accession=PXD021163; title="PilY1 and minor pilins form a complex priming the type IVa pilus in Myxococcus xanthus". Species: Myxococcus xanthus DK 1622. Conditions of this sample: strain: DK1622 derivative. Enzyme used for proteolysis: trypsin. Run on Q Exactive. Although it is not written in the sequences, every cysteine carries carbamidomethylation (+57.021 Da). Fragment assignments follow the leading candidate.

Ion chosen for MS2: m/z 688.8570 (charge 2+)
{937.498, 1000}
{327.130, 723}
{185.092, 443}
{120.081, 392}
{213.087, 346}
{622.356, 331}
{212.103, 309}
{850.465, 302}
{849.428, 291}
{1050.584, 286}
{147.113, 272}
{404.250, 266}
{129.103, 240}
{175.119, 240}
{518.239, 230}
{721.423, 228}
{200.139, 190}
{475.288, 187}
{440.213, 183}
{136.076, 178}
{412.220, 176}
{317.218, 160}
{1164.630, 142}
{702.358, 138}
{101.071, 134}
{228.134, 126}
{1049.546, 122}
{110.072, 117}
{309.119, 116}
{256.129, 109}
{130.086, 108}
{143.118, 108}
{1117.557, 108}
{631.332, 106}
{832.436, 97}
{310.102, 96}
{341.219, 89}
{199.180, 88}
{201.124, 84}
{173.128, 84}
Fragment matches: 147.113: y1 +K | 317.218: y3 +GI | 404.250: y4 +S | 475.288: y5 +A | 622.356: y6 +F | 721.423: y7 +V | 850.465: y8 +E | 937.498: y9 +S | 1050.584: y10 +L | 1164.630: y11 +N | 213.087: b2 +DP | 327.130: b3 +N | 440.213: b4 +L | 129.103: y1-H2O | 130.086: y1-NH3 | 309.119: b3-H2O | 310.102: b3-NH3 | 185.092: a2 | 412.220: a4 | 173.128: int. LS-CO | 200.139: int. NL-CO | 201.124: int. LS | 212.103: int. PN | 228.134: int. NL | 120.081: imm. F
Putative peptide: DPNLSEVFASGIK
Match probability: 50%
Could also be: DPNLSEVFASGLK (50%)
Leucine and isoleucine cannot be told apart here.